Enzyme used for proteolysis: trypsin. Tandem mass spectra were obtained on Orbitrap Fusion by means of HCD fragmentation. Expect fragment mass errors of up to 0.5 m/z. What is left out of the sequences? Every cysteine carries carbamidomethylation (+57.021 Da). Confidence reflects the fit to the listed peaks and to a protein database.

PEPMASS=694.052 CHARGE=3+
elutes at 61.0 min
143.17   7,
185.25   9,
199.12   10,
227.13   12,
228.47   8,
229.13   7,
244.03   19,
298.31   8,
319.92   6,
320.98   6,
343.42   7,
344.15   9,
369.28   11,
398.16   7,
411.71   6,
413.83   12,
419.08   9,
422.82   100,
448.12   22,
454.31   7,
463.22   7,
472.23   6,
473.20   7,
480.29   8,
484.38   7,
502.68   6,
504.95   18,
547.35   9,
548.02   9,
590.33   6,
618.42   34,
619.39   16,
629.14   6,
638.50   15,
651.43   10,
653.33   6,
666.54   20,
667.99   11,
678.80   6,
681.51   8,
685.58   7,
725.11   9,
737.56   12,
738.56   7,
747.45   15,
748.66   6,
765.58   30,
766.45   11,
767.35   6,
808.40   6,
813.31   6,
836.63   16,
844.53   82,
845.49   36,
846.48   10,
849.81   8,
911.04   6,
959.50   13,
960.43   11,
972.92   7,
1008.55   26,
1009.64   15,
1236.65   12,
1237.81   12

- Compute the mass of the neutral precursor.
  First m/z − 1.00728, then × 3: 2079.134 Da.

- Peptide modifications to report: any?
  Nope.

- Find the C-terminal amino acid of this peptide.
  Arginine (R)

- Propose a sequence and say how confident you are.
  VLRTPVVAGDLDPEAVTTAR - very strong, 99%

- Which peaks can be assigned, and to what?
  m/z 547.35: y5
m/z 618.42: y6 +A
m/z 747.45: y7 +E
m/z 844.53: y8 +P
m/z 422.82: y8 2+
m/z 959.50: y9 +D
m/z 480.29: y9 2+
m/z 369.28: b3 +VLR
m/z 666.54: b6 +TPV
m/z 765.58: b7 +V
m/z 836.63: b8 +A
m/z 419.08: b8 2+
m/z 1008.55: b10 +GD
m/z 504.95: b10 2+
m/z 1236.65: b12 +LD
m/z 229.13: y2-NH3
m/z 638.50: a6
m/z 737.56: a7
m/z 185.25: a2 or b3 2+
m/z 619.39: y6 isotope
m/z 766.45: b7 isotope
m/z 845.49: y8 isotope
m/z 1009.64: b10 isotope

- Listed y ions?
  y5, y6, y7, y8 and y9.

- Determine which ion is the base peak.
  mz=422.82; ion=y8 2+; description=the last 8 residues (PEAVTTAR), charge 2+

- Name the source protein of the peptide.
  Ribosomal protein L11 methyltransferase (prmA, A0AAX3WGF6), residues 178 to 197.

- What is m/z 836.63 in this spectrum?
  m/z 836.63 is due to b8, that is, the first 8 residues (VLRTPVVA), charge 1+.